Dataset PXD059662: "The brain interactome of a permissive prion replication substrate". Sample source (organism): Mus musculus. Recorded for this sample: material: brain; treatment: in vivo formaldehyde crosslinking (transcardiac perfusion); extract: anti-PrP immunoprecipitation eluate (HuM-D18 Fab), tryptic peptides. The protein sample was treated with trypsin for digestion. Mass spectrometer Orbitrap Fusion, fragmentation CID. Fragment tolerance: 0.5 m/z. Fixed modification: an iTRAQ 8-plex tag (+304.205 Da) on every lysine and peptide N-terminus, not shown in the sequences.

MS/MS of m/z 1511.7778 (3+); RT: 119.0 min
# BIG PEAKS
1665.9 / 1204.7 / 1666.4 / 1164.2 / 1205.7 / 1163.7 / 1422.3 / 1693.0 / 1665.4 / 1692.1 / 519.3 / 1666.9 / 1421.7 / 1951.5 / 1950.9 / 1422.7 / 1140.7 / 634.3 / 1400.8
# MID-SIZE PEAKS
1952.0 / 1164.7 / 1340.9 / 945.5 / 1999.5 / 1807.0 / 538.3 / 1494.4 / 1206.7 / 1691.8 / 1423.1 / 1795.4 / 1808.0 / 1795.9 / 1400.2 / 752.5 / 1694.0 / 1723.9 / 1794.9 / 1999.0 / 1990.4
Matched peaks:
| m/z | ion |
|---|---|
| 519.3 | b2 |
| 538.3 | y2 |
| 752.5 | y4 |
| 945.5 | b6 |
| 1140.7 | y8 |
| 1163.7 | y16++ |
| 1204.7 | b9 |
| 1205.7 | b9 isotope |
| 1340.9 | y10 |
| 1400.2 | y20++ |
| 1421.7 | b21++ |
| 1665.4 | y25++ |
| 1692.1 | y13 |
| 1693.0 | y13 isotope |
| 1794.9 | y28++ |
| 1807.0 | y14 |
| 1808.0 | y14 isotope |
| 1950.9 | y31++ |
| 1999.0 | b32++ or y32-H2O++ |
ID: VDNALQSGN[Deamidated]SQESVTEQDSKDSTYSLSSTLTLSK (60%); VDNALQSGNSQ[Deamidated]ESVTEQDSKDSTYSLSSTLTLSK (10%); VDNALQSGNSQESVTEQ[Deamidated]DSKDSTYSLSSTLTLSK (10%)